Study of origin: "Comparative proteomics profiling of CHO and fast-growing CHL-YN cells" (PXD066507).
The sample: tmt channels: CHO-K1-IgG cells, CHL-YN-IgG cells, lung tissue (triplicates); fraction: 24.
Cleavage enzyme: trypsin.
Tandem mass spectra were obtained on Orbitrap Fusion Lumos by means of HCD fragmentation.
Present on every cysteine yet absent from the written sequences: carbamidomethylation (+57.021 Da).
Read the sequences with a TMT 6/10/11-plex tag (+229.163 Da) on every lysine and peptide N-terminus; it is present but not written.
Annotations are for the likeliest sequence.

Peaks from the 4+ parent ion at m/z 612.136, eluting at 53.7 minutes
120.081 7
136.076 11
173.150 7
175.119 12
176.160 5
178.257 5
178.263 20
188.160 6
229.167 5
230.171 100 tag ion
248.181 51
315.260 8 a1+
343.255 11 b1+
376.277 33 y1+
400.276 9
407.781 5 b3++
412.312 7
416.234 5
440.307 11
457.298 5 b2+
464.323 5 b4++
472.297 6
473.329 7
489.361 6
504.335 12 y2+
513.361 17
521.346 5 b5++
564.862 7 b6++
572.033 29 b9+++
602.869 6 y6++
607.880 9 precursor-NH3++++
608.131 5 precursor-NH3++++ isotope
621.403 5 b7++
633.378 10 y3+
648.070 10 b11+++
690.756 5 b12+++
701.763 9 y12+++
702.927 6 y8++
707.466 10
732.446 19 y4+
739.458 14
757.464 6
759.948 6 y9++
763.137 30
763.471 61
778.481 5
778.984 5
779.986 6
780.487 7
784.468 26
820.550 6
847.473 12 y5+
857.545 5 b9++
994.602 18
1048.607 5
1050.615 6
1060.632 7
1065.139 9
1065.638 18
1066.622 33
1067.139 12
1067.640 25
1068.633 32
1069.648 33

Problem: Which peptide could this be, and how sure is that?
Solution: INKLNSIKDVEQK
Certainty: confident, 99%